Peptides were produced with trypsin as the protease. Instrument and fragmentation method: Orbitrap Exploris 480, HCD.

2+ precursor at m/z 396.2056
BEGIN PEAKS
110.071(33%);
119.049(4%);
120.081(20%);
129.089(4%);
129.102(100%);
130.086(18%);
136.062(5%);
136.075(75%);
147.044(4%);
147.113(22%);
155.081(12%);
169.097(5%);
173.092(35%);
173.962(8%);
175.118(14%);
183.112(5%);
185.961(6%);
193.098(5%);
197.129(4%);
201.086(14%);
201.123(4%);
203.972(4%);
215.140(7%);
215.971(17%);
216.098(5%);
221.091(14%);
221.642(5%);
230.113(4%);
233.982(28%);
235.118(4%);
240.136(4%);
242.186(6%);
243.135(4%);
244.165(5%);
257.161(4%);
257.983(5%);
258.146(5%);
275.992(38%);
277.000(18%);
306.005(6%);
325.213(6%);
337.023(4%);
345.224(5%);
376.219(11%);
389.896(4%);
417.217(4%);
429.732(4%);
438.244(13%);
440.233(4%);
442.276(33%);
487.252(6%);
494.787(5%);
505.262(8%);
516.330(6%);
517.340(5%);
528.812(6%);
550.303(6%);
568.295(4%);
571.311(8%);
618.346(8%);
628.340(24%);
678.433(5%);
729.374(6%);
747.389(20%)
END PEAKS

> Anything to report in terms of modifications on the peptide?
Modifications to report: none.

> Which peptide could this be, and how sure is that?
1) YGEPAVR, highly likely, 95%

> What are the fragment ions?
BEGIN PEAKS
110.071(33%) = ?;
119.049(4%) = ?;
120.081(20%) = ?;
129.089(4%) = ?;
129.102(100%) = ?;
130.086(18%) = ?;
136.062(5%) = ?;
136.075(75%) = Y immonium;
147.044(4%) = ?;
147.113(22%) = ?;
155.081(12%) = ?;
169.097(5%) = ?;
173.092(35%) = ?;
173.962(8%) = ?;
175.118(14%) = y(1)+;
183.112(5%) = ?;
185.961(6%) = ?;
193.098(5%) = a(2)+;
197.129(4%) = ?;
201.086(14%) = ?;
201.123(4%) = ?;
203.972(4%) = ?;
215.140(7%) = ?;
215.971(17%) = ?;
216.098(5%) = ?;
221.091(14%) = b(2)+;
221.642(5%) = y(4)++;
230.113(4%) = ?;
233.982(28%) = ?;
235.118(4%) = ?;
240.136(4%) = ?;
242.186(6%) = ?;
243.135(4%) = ?;
244.165(5%) = ?;
257.161(4%) = y(2)-NH3+;
257.983(5%) = ?;
258.146(5%) = ?;
275.992(38%) = ?;
277.000(18%) = ?;
306.005(6%) = ?;
325.213(6%) = ?;
337.023(4%) = ?;
345.224(5%) = y(3)+;
376.219(11%) = ?;
389.896(4%) = ?;
417.217(4%) = ?;
429.732(4%) = ?;
438.244(13%) = ?;
440.233(4%) = ?;
442.276(33%) = y(4)+;
487.252(6%) = ?;
494.787(5%) = ?;
505.262(8%) = ?;
516.330(6%) = ?;
517.340(5%) = ?;
528.812(6%) = ?;
550.303(6%) = ?;
568.295(4%) = ?;
571.311(8%) = ?;
618.346(8%) = ?;
628.340(24%) = y(6)+;
678.433(5%) = ?;
729.374(6%) = ?;
747.389(20%) = ?
END PEAKS
Looks chimeric with: AELKEIETQK (3+, m/z 396.89): y(1)+ 147.113, b(2)+ 201.086, y(3)+ 376.219, y(4)+ 505.262, b(5)+ 571.311, y(5)+ 618.346, y(6)+ 747.389